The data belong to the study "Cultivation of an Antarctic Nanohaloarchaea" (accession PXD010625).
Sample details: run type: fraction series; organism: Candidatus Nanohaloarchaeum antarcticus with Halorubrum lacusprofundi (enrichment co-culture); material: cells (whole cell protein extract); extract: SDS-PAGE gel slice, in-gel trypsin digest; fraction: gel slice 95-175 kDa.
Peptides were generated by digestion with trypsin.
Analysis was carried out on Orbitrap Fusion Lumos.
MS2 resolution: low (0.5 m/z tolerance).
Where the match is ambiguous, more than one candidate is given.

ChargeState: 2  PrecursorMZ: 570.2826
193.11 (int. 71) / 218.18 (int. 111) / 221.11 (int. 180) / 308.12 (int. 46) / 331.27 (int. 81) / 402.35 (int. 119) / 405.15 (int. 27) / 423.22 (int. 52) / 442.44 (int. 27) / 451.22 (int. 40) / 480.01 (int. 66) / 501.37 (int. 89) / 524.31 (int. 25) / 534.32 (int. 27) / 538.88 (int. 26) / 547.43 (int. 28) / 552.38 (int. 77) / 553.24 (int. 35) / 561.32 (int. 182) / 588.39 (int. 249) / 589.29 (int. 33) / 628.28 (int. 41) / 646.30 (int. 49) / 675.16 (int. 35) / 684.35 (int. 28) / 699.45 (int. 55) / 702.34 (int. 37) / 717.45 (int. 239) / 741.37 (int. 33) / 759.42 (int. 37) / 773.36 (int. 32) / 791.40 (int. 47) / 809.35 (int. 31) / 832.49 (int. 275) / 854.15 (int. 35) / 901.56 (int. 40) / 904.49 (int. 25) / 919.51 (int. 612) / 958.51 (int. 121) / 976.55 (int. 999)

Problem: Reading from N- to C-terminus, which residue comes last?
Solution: Lysine [K].

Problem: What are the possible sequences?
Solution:
  YGSDESVAIAK (prob. 0.99)

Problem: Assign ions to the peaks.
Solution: 976.55 is y10 | 919.51 is y9 | 832.49 is y8 | 588.39 is y6 | 717.45 is y7 | 561.32 is precursor-H2O++ | 221.11 is b2 | 958.51 is y10-H2O | 402.35 is y4 | 218.18 is y2 | 501.37 is y5 | 331.27 is y3 | 552.38 is b5 | 193.11 is a2 | 699.45 is y7-H2O | 423.22 is b4 | 791.40 is b8-H2O | 308.12 is b3 | 901.56 is y9-H2O | 553.24 is b5 13C | 589.29 is y6 13C | 809.35 is b8 | 405.15 is b4-H2O | 534.32 is b5-H2O | 524.31 is a5 | 904.49 is b9-H2O